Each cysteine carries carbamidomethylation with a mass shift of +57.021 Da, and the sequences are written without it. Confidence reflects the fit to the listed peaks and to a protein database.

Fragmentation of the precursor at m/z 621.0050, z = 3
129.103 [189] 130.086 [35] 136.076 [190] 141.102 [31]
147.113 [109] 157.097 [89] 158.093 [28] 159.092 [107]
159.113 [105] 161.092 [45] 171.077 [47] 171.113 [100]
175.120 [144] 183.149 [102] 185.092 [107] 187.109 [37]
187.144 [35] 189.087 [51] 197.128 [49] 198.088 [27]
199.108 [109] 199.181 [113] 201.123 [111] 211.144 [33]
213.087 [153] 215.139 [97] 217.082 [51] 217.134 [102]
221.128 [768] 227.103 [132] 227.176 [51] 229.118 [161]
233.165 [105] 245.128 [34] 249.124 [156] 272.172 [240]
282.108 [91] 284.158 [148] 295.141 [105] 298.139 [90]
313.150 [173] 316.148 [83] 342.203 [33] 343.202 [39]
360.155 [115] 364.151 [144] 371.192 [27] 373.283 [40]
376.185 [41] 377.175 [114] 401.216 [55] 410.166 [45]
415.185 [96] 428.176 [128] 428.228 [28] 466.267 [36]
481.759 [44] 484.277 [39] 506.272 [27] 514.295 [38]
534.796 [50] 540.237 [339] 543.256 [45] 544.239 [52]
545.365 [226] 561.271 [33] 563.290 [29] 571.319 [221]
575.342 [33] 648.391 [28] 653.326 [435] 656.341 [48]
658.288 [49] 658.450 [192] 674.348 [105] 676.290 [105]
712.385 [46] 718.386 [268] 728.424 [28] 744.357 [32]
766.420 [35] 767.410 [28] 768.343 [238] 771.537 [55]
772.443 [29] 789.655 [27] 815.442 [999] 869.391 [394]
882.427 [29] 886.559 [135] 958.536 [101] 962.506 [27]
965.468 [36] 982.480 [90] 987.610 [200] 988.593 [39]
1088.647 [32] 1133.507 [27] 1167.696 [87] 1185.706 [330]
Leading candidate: TFDPSQPTTDLLTALLK
Assignment confidence: 99%
Mods: none; Calculated mass: 1859.9880 Da; Precursor error: +2.8 ppm; Share of listed intensity explained: 32%; Backbone bonds with an ion: 11 of 16; Measured neutral mass: 1859.993 Da; Order not fixed by the main ion series: T1-F2, P4-Q6, T13-A14
Assignments: y1-H2O 129.10, y1-NH3 130.09, y1 147.11, y3++ 187.14, a2 221.13, b2 249.12, int(PSQ-H2O) 295.14, int(PSQ) 313.15, int(DLL) 342.20, int(FDP) 360.16, b3 364.15, y3 373.28, int(PTTD) 415.19, int(DPSQ) 428.18, y5 545.37, b6-H2O 658.29, y6 658.45, b6 676.29, y7 771.54, y8 886.56, y9 987.61, y10 1088.65, y11-H2O 1167.70, y11 1185.71

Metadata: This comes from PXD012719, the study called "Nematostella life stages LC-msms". The specimen is from Nematostella vectensis. Digestion of the proteins employed trypsin. Spectra from Q Exactive. Peaks come from MaxQuant's processed lists, in which most multiply charged fragments are given as 1+.